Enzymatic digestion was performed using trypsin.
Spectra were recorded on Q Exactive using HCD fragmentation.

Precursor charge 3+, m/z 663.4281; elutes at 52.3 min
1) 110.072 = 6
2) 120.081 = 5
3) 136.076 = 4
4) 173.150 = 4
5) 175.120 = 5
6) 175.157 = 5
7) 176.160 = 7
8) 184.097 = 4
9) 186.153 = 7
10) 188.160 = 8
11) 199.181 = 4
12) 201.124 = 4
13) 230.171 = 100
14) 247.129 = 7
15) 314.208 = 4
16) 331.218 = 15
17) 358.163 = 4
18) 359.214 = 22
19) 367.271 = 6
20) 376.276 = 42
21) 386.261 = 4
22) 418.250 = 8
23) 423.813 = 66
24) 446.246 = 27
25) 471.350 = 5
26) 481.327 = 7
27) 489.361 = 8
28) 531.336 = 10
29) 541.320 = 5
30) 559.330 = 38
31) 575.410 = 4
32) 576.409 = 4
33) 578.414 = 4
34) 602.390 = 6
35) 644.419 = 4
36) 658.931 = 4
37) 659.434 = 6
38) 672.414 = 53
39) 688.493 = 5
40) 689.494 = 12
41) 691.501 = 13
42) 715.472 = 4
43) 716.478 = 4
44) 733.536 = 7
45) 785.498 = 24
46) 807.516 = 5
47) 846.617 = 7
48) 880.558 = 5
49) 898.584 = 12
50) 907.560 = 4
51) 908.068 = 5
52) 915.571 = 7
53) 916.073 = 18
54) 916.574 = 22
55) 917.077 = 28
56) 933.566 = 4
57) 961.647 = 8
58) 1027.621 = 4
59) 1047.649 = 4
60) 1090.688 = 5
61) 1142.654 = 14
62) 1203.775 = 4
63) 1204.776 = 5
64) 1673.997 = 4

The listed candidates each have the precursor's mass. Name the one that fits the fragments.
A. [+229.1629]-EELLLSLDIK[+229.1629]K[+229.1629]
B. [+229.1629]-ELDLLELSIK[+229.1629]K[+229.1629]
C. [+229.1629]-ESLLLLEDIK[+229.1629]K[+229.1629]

[+229.1629]-ESLLLLEDIK[+229.1629]K[+229.1629], candidate C. Count of matched b and y ions: 10 for A, 7 for B and 20 for C.

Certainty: very high, 99%
Ion assignments:
- y1 +K[+229.1629], 376.276
- y2 +K[+229.1629], 733.536
- y2^2, 367.271
- y3 +I, 846.617
- y3^2, 423.813
- y4 +D, 961.647
- y4^2, 481.327
- y5 +E, 1090.688
- y6 +L, 1203.775
- y6^2, 602.390
- y7^2 +L, 658.931
- y8^2 +L, 715.472
- b1 +[+229.1629]-E, 359.214
- b2 +S, 446.246
- b3 +L, 559.330
- b4 +L, 672.414
- b5 +L, 785.498
- b6 +L, 898.584
- b7 +E, 1027.621
- b8 +D, 1142.654
- b3-18, 541.320
- a1, 331.218
- a2, 418.250
- a3, 531.336
- a4, 644.419
- internal-SL, 201.124
- internal-SLL, 314.208
- internal-LED, 358.163
- internal-IK[+229.1629], 471.350
- intact tag, 230.171
- y7^2 13C, 659.434
- y6 13C, 1204.776